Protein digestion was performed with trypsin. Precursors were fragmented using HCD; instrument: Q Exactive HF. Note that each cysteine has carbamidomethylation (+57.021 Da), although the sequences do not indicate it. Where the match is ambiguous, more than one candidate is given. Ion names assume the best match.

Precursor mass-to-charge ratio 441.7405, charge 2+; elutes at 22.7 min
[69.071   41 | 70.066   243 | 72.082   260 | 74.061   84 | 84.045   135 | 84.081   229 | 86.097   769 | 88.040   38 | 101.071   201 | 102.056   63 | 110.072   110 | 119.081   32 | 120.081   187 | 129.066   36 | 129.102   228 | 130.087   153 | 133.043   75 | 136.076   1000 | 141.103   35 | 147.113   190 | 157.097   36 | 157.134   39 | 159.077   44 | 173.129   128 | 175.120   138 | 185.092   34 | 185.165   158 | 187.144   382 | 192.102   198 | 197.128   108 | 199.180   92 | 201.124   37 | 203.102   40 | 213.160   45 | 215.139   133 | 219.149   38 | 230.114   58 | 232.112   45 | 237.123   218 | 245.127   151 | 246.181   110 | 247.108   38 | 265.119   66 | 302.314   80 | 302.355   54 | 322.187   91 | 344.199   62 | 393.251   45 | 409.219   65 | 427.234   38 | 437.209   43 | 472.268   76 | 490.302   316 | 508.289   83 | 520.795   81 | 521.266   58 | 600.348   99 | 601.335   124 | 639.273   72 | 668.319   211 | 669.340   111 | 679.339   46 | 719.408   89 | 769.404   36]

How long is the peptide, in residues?
Residue count: 7.

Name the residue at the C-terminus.
Lysine, symbol K.

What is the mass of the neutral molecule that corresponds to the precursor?
881.466 Da. Working: subtract the proton mass 1.00728 from the m/z, then multiply by 2.

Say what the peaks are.
147.113 (y1); 246.181 (y2); 393.251 (y3); 490.302 (y4); 719.408 (y6); 265.119 (b2); 129.102 (y1-H2O); 130.087 (y1-NH3); 601.335 (y5-NH3); 247.108 (b2-H2O); 237.123 (a2); 344.199 (int. PFV); 70.066 (immonium P); 72.082 (immonium V); 74.061 (immonium T); 84.045 (immonium Q-NH3); 84.081 (immonium K-NH3); 101.071 (immonium Q); 120.081 (immonium F); 136.076 (immonium Y)

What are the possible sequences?
YTQPFVK [99%]

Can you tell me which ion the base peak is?
The peak at m/z 136.076 is assigned to immonium Y, which represents the immonium ion of tyrosine.